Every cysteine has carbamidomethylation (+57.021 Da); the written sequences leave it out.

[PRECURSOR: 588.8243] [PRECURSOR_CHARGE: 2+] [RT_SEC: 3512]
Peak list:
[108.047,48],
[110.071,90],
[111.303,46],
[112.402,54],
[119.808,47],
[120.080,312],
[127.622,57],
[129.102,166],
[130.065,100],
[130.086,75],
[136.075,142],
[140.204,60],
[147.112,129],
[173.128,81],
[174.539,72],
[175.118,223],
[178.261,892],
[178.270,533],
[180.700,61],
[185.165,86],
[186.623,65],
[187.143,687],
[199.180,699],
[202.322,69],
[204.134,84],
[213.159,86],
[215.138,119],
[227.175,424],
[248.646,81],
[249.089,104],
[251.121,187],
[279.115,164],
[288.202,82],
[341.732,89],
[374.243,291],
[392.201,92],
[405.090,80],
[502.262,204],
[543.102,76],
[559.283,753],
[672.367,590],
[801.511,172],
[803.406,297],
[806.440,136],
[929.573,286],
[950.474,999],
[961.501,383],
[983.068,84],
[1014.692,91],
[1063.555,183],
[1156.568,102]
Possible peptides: {"IIFMIGGPGSGK": "99%"}
Modifications: none; Chemical formula: C54H89N13O14S; Mass error: -2.7 ppm; Share of listed intensity explained: 51%; Bonds covered: 8 of 11; Protein: Adenylate kinase isoenzyme 5 (AK5, A0A096N7X5); Measured neutral mass: 1175.634 Da
Fragment assignments:
m/z 950.474: y10
m/z 559.283: y7
m/z 199.180: a2
m/z 672.367: y8
m/z 227.175: b2
m/z 120.080: imm F
m/z 803.406: y9
m/z 374.243: b3
m/z 502.262: y6
m/z 251.121: FM-CO internal
m/z 1063.555: y11
m/z 129.102: y1-H2O
m/z 279.115: FM internal
m/z 147.112: y1
m/z 392.201: IFM internal
m/z 204.134: y2
m/z 130.086: y1-NH3

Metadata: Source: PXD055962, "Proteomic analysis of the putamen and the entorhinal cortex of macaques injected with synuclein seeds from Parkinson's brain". The sample: organism: Papio (baboon). The peptides result from digestion with trypsin. Run on Orbitrap Fusion Lumos, fragmented with HCD.